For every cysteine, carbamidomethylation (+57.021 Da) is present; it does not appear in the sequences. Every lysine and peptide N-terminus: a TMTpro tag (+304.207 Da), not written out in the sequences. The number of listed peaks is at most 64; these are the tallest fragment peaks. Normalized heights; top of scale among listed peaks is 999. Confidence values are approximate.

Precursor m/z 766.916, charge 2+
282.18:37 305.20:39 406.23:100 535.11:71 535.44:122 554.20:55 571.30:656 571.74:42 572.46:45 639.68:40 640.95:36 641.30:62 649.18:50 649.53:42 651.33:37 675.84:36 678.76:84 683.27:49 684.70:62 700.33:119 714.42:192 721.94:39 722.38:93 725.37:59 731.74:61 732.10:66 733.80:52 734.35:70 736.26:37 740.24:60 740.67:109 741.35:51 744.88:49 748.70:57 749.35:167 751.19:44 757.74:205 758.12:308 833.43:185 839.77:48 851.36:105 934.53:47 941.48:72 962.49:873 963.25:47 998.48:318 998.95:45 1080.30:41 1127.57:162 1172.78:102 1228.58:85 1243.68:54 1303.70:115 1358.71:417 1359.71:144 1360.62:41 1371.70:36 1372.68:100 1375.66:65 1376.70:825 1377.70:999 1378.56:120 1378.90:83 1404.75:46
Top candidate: TEGGLAEPIADR
Assignment confidence: 99%
Elemental formula: C59[13C]7H110N16[15N]2O23
Monoisotopic mass: 1531.8167 Da
Share of listed intensity explained: 45%
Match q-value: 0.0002
Measured neutral mass: 1531.817 Da
Assignments: 571.30 is y5, 700.33 is y6, 941.48 is y9, 998.48 is y10, 1127.57 is y11, 406.23 is b1, 535.44 is b2, 649.18 is b4, 833.43 is b6, 962.49 is b7, 1172.78 is b9, 1243.68 is b10, 1358.71 is b11, 554.20 is y5-NH3, 683.27 is y6-NH3, 734.35 is a5, 934.53 is a7, 758.12 is precursor-H2O 2+, 1359.71 is b11 iso1

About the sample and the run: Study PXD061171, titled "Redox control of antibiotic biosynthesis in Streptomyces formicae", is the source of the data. The sample comes from Streptomyces formicae. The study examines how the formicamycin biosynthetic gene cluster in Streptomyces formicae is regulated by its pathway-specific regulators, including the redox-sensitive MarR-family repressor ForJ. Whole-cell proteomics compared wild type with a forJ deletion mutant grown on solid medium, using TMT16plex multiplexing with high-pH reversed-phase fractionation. Sample details: material: whole-cell biomass; medium: SFM agar; time: 5 days growth. The digestion used trypsin. Precursors were fragmented using CID; instrument: Orbitrap Eclipse. Fragment tolerance: 0.5 m/z.